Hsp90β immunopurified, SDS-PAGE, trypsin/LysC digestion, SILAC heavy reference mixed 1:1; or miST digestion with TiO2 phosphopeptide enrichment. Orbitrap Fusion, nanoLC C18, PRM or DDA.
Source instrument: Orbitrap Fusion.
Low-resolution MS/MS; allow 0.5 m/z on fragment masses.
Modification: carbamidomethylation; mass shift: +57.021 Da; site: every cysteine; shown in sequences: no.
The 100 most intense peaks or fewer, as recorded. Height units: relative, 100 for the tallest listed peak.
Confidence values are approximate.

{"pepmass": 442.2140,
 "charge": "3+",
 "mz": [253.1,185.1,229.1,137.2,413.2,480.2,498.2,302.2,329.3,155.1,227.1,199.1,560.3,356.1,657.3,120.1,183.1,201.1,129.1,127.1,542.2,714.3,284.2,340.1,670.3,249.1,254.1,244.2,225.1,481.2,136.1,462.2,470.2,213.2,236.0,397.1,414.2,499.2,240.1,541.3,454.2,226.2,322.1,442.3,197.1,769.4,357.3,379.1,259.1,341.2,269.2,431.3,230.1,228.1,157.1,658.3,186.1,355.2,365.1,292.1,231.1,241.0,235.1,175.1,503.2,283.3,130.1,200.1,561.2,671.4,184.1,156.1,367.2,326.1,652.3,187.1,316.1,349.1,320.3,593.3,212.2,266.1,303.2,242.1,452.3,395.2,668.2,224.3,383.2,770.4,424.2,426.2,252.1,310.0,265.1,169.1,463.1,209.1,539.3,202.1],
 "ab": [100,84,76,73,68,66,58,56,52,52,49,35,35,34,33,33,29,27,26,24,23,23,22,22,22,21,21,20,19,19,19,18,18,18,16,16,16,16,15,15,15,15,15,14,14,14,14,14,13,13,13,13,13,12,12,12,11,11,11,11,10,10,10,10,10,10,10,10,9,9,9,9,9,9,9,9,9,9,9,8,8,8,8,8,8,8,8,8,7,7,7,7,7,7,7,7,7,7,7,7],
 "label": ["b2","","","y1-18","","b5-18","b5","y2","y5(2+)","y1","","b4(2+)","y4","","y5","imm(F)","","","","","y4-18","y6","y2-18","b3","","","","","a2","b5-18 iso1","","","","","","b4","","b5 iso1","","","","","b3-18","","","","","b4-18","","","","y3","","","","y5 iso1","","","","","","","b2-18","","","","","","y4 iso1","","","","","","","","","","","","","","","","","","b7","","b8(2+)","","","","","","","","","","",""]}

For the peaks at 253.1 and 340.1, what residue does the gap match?
A gap of 87.0 fits serine (S), residue mass 87.0.

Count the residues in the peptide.
It has 12 residues.

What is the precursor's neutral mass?
1323.620 Da [(m/z − 1.00728) × 3].

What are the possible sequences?
DHSGTLGPEEFK[+8.0142] 99%

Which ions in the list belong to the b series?
b2, b3, b4, b5, b7 and b8.

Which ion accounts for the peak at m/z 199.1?
m/z 199.1, ion b4(2+), the first 4 residues (DHSG), charge 2+.

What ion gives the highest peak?
The peak at m/z 253.1 is assigned to b2, which represents the first 2 residues (DH), charge 1+.